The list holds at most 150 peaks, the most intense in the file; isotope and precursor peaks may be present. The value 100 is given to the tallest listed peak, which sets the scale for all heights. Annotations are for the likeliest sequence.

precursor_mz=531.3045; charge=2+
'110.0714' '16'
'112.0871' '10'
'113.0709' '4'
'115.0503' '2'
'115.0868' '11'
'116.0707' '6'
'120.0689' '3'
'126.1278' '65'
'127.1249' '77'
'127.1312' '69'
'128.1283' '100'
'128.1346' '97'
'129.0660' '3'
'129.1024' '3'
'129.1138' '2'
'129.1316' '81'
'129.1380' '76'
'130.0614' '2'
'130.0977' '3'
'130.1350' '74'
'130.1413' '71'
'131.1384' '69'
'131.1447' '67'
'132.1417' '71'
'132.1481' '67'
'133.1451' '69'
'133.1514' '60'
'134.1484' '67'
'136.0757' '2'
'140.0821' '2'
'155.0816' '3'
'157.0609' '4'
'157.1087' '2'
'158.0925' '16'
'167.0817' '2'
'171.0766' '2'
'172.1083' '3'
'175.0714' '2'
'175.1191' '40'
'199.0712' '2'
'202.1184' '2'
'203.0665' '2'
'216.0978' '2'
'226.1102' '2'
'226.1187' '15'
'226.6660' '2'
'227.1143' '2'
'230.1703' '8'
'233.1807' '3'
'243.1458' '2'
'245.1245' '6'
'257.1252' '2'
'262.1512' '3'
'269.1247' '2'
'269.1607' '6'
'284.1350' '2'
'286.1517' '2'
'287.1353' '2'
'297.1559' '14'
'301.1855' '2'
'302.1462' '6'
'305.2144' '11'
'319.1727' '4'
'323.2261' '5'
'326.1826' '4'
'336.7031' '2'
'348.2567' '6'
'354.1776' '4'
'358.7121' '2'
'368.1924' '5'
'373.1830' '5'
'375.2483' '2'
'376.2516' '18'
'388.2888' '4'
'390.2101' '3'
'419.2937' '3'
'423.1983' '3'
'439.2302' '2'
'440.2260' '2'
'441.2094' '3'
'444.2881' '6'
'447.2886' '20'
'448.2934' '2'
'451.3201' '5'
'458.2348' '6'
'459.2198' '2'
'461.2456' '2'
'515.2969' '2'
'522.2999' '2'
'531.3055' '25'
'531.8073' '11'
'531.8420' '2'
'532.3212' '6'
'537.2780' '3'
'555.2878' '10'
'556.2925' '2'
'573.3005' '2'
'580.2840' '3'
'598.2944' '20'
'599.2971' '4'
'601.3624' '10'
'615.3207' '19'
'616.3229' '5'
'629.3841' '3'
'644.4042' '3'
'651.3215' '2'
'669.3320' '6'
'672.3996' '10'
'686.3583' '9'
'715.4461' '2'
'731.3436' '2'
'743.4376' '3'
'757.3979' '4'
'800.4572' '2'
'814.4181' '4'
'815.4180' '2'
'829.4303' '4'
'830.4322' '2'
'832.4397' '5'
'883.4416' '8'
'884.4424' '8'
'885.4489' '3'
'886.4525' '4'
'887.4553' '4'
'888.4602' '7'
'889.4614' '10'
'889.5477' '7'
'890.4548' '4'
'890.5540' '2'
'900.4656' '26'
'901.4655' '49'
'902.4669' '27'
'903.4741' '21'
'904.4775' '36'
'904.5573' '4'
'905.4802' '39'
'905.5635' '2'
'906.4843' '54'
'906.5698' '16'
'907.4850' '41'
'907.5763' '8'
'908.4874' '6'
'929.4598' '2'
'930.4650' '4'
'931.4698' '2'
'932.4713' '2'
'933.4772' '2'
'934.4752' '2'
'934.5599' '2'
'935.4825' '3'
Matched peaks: 175.12 -> y1+ +R, 262.15 -> y2+ +S, 319.17 -> y3+ +G, 390.21 -> y4+ +A, 461.25 -> y5+ +A, 615.32 -> y7+ +PG, 686.36 -> y8+ +A, 376.25 -> b1+ +(tmtpro)-A, 447.29 -> b2+ +A, 601.36 -> b4+ +PG, 672.40 -> b5+ +A, 743.44 -> b6+ +A, 800.46 -> b7+ +G, 157.11 -> y1-H2O+, 158.09 -> y1-NH3+, 245.12 -> y2-NH3+, 302.15 -> y3-NH3+, 373.18 -> y4-NH3+, 598.29 -> y7-NH3+, 669.33 -> y8-NH3+, 348.26 -> a1+, 419.29 -> a2+, 644.40 -> a5+, 715.45 -> a6+, 522.30 -> precursor-H2O++, 531.31 -> precursor++, 216.10 -> internal AGS, 226.12 -> internal APG, 257.13 -> internal GAAG, 287.14 -> internal AAGS, 297.16 -> internal APGA, 354.18 -> internal PGAAG, 441.21 -> internal PGAAGS, 112.09 -> Imm-R-NH3, 129.11 -> Imm-R, 305.21 -> whole tag, 126.13 -> tag reporter, 127.12 -> tag reporter, 127.13 -> tag reporter, 128.13 -> tag reporter, 128.13 -> tag reporter, 129.13 -> tag reporter, 129.14 -> tag reporter, 130.14 -> tag reporter, 130.14 -> tag reporter, 131.14 -> tag reporter, 131.14 -> tag reporter, 132.14 -> tag reporter, 132.15 -> tag reporter, 133.15 -> tag reporter, 133.15 -> tag reporter, 134.15 -> tag reporter, 448.29 -> b2+ isotope, 531.81 -> precursor++ isotope, 599.30 -> y7-NH3+ isotope, 616.32 -> y7+ isotope
Best candidate: (tmtpro)-AAPGAAGSR 99%
Modifications: a TMTpro tag on the N-terminus; Intensity explained: 71%; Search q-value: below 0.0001; From protein: Histone H1.10 (H1-10, Q92522); Residues: 147-155; Taxon: Homo sapiens; Stretches of unproven order: P3-G4

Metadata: Organism of origin: Homo sapiens. Sample details: strain: LNCaP; material: nuclear lysate. Protein cleavage by trypsin. Instrument and fragmentation method: Orbitrap Exploris 480, HCD.